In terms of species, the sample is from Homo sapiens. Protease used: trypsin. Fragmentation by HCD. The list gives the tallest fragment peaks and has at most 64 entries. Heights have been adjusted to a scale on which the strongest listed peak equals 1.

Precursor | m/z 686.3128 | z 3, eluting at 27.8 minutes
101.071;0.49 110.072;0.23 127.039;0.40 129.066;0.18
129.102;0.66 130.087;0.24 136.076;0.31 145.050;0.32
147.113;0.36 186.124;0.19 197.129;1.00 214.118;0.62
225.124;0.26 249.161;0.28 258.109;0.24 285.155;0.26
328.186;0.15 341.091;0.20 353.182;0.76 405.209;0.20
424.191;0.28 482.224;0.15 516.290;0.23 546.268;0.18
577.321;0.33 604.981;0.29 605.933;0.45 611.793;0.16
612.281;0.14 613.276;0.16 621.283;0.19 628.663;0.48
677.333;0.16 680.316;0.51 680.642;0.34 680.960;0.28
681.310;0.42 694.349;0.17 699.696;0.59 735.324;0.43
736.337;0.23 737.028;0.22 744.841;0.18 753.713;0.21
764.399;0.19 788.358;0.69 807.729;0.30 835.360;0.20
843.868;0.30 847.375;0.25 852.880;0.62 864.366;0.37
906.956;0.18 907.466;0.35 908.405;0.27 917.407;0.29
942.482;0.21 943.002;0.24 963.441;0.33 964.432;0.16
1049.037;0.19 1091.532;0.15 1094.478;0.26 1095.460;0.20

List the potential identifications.
(-17.03)-QIQESEHMKVENSENGSK
Confidence in the match: 0.99

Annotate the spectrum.
imm(Q) 101.07
imm(H) 110.07
y1-H2O 129.10
y1-NH3 130.09
y1 147.11
a2 197.13
b2 225.12
internal-QE 258.11
b3 353.18
y4 405.21
b4 482.22
y10(2+) 546.27
y11(2+) 611.79
y6 621.28
y12(2+) 680.32
parent-NH3(3+) 680.64
y7 735.32
y13-NH3(2+) 736.34
y13(2+) 744.84
y14(2+) 788.36
b7 835.36
y15-H2O(2+) 843.87
y15(2+) 852.88
y8 864.37
y16-NH3(2+) 908.41
y9 963.44
y17-H2O(2+) 964.43
y10 1091.53
b9 1094.48

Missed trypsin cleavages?
1, after K9.

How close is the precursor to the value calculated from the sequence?
Error -0.1 ppm vs. calculated m/z 686.3129.